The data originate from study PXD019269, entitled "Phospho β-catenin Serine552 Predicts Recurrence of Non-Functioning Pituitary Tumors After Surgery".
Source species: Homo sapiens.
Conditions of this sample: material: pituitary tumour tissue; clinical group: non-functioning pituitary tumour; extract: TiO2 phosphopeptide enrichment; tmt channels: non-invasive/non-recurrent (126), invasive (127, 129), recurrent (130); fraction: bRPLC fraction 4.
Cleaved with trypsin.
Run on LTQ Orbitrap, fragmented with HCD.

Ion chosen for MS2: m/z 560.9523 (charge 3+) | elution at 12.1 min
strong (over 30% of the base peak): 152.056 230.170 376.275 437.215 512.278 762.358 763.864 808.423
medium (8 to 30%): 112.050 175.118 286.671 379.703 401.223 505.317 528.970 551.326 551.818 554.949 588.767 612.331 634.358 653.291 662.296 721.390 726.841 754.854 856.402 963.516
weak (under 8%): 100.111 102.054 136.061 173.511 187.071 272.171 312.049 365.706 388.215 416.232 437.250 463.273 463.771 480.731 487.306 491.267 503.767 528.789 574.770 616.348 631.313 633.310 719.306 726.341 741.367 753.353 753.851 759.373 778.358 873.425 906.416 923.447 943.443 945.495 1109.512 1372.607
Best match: (+229.16)-GERGEDSSEEK(+229.16)
Probability correct: 99%
Theoretical neutral mass: 1679.8368 Da
Backbone bonds with an ion: 8 of 10
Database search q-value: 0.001
From protein: Secretogranin-1 (CHGB, P05060)
Location: 176-186
Taxon: Homo sapiens
Stretches of unproven order: G1-E2, G4-E5
Annotation: 102.054 [E immonium], 230.170 [tag ion], 286.671 [b3++], 376.275 [y1+], 379.703 [b5++], 416.232 [b2+], 437.215 [b6++], 480.731 [b7++], 487.306 [y2-H2O+], 505.317 [y2+], 554.949 [precursor-H2O+++], 588.767 [b9++], 612.331 [b4-NH3+], 616.348 [y3-H2O+], 633.310 [y9++], 634.358 [y3+], 653.291 [b10++], 721.390 [y4+], 741.367 [b5-NH3+], 808.423 [y5+], 856.402 [b6-NH3+], 873.425 [b6+], 906.416 [y6-NH3+], 923.447 [y6+], 1109.512 [y8+]